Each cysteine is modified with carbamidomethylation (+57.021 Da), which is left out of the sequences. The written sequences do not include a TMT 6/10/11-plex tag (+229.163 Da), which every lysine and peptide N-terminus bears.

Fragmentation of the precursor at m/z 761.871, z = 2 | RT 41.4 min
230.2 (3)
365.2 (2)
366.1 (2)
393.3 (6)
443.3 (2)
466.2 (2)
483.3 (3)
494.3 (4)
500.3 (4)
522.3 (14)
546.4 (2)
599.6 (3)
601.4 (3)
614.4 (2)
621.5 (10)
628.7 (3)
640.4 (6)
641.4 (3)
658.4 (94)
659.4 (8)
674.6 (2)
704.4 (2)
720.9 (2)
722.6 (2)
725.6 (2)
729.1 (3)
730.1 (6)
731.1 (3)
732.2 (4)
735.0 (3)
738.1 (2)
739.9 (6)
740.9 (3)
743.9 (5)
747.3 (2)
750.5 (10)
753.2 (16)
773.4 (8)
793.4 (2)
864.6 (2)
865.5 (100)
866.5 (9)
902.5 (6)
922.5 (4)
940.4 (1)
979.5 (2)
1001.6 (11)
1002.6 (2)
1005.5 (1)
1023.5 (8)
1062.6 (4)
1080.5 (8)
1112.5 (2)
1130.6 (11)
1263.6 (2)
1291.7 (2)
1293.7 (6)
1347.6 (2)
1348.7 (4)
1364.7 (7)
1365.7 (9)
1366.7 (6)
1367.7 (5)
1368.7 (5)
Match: YEVEDGTGPNGR
Posterior probability: 99%
Other candidates: none
Molecular formula: C61[13C]4H100N17[15N]O24; Calculated mass: 1521.7262 Da; Intensity explained: 76%; Bond coverage: 10 of 11; Protein: Laminin subunit alpha-3 (Lama3, Q61789); Taxon: Mus musculus; Neutral mass: 1521.727 Da; Residues whose order the peaks leave open: P9-N10
Fragment ions: 365.2 (a1); 393.3 (b1); 443.3 (y4); 483.3 (y5-NH3); 494.3 (a2); 500.3 (y5); 522.3 (b2); 601.4 (y6); 621.5 (b3); 640.4 (y7-H2O); 658.4 (y7); 659.4 (y7 iso1); 750.5 (b4); 753.2 (precursor-H2O++); 773.4 (y8); 865.5 (b5); 866.5 (b5 iso1); 902.5 (y9); 922.5 (b6); 1001.6 (y10); 1002.6 (y10 iso1); 1005.5 (b7-H2O); 1023.5 (b7); 1062.6 (b8-H2O); 1080.5 (b8); 1112.5 (y11-H2O); 1130.6 (y11); 1263.6 (a10); 1291.7 (b10); 1348.7 (b11)

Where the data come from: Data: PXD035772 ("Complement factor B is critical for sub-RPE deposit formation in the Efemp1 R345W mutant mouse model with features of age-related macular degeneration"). Species: Mus musculus. Digestion enzyme: trypsin. The measurements used Orbitrap Fusion Lumos as the mass spectrometer and CID for fragmentation. The fragment scans are low resolution (about ±0.5 m/z).